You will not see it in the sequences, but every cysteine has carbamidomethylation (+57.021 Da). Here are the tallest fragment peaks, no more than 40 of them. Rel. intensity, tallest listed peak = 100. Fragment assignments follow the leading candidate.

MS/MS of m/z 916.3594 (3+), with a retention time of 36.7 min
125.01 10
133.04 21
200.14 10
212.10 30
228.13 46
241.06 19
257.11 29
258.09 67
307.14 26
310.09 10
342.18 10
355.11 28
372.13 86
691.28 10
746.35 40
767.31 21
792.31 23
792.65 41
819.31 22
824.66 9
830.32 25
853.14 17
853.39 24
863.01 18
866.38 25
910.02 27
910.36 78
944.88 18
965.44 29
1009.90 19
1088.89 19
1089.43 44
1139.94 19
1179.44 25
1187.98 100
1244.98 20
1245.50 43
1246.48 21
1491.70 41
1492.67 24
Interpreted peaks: a1 = 133.04, b2 = 258.09, y2 = 307.14, b3-NH3 = 355.11, b3 = 372.13, y10²⁺ = 691.28, y18³⁺ = 792.65, y20³⁺ = 863.01, precursor-H2O³⁺ = 910.36, y14²⁺ = 944.88, y16²⁺ = 1089.43, y17²⁺ = 1139.94, y18-H2O²⁺ = 1179.44, y19²⁺ = 1245.50
Candidate peptides:
  CPNPTCEN[Deamidated]MNFSWRNECNQCK | 35%
  CPNPTCENMN[Deamidated]FSWRNECNQCK | 35%
  CPNPTCENMNFSWRN[Deamidated]ECNQCK | 10%
  CPNPTCENMNFSWRNECNQ[Deamidated]CK | 5%
The site of the modification is ambiguous.
Organism: Homo sapiens

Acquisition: The specimen is from Homo sapiens. Protease used: trypsin. Fragmented by HCD.